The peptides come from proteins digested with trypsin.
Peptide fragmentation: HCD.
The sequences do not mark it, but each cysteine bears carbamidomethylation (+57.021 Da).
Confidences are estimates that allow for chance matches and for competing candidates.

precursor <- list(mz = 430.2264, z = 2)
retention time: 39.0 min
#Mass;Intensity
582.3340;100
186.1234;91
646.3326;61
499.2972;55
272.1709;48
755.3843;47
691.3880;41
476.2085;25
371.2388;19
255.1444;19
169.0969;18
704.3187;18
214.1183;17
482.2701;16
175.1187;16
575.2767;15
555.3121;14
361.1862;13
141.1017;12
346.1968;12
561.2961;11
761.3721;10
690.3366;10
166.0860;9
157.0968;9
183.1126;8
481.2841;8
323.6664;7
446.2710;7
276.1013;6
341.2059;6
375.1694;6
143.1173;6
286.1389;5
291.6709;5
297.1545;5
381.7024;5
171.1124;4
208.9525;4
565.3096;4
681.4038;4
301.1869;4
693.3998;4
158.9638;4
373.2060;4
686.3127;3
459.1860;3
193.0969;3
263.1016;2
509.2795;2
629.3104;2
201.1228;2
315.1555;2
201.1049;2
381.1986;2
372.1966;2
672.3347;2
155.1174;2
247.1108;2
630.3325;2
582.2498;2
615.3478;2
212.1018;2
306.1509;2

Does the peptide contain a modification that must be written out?
Yes, the peptide is modified: oxidation on M3.

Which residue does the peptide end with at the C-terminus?
R (arginine).

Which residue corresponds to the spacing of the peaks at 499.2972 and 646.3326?
A residue mass of 147.0354, that of methionine (M) with oxidation, matches the observed gap of 147.0354.

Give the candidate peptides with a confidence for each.
NVM[+15.9949]QVPR [0.99]

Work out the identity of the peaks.
175.1187 [y(1)]; 272.1709 [y(2)]; 371.2388 [y(3)]; 499.2972 [y(4)]; 646.3326 [y(5)]; 323.6664 [y(5) 2+]; 373.2060 [y(6) 2+]; 214.1183 [b(2)]; 255.1444 [y(2)-NH3]; 481.2841 [y(4)-H2O]; 482.2701 [y(4)-NH3]; 582.3340 [y(5)-CH4SO]; 629.3104 [y(5)-NH3]; 291.6709 [y(5)-CH4SO 2+]; 315.1555 [y(5)-NH3 2+]; 681.4038 [y(6)-CH4SO]; 341.2059 [y(6)-CH4SO 2+]; 297.1545 [b(3)-CH4SO]; 186.1234 [a(2)]; 247.1108 [VM[+15.9949] internal]; 276.1013 [M[+15.9949]Q internal]; 375.1694 [VM[+15.9949]Q internal]
Probably mixed in: GVEVDGER (2+, m/z 430.71): 157.0968 [b(2)]; 286.1389 [b(3)]; 476.2085 [y(4)]; 575.2767 [y(5)]; 704.3187 [y(6)]